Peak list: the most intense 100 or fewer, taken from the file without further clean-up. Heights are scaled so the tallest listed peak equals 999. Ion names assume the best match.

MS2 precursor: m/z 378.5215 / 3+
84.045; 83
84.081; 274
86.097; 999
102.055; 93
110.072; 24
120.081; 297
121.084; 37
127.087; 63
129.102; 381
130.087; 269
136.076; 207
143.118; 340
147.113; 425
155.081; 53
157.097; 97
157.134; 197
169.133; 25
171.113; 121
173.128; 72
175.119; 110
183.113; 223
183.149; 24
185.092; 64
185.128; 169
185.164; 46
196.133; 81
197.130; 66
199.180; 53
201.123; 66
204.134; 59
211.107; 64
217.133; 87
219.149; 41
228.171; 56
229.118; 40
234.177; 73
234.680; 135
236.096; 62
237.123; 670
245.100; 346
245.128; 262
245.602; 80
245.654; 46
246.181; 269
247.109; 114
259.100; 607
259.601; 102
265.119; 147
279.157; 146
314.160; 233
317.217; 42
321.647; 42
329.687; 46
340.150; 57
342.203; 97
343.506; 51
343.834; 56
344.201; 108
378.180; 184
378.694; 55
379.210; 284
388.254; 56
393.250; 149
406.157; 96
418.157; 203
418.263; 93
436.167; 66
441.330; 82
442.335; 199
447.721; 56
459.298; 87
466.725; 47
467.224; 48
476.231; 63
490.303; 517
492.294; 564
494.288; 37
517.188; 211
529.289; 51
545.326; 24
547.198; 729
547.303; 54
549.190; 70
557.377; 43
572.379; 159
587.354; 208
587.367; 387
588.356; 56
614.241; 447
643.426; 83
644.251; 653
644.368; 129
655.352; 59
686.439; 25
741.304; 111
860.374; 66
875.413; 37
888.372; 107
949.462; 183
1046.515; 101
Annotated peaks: 147.113 [y1 +K] | 246.181 [y2 +V] | 393.250 [y3 +F] | 197.130 [y3²⁺] | 490.303 [y4 +P] | 245.654 [y4²⁺] | 587.354 [y5 +P] | 949.462 [y9] | 1046.515 [y10 +P] | 185.092 [b2 +SP] | 741.304 [b8] | 888.372 [b9 +F] | 129.102 [y1-H2O] | 130.087 [y1-NH3] | 228.171 [y2-H2O] | 875.413 [y8-NH3] | 466.725 [y9-NH3²⁺] | 157.097 [a2] | 84.081 [Imm-K-NH3] | 120.081 [Imm-F] | 121.084 [Imm-F isotope] | 467.224 [y9-NH3²⁺ isotope] | 588.356 [y5 isotope]
ID: SPGPGEPPFVK with a sodium ion in place of a proton (+21.982 Da) (unlocalised) (good, 90%)
Observed mass: 1132.543 Da

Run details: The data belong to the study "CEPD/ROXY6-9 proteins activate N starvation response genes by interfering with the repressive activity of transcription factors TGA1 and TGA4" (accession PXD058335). The origin of the sample is Arabidopsis thaliana. Sample details: strain: Col-0; material: root; treatment: biotin 150 µM, 1 h; extract: streptavidin pull-down of biotinylated proteins. Digestion protease: trypsin. Spectra from Q Exactive HF. Peaks come from MaxQuant's processed lists, in which most multiply charged fragments are given as 1+.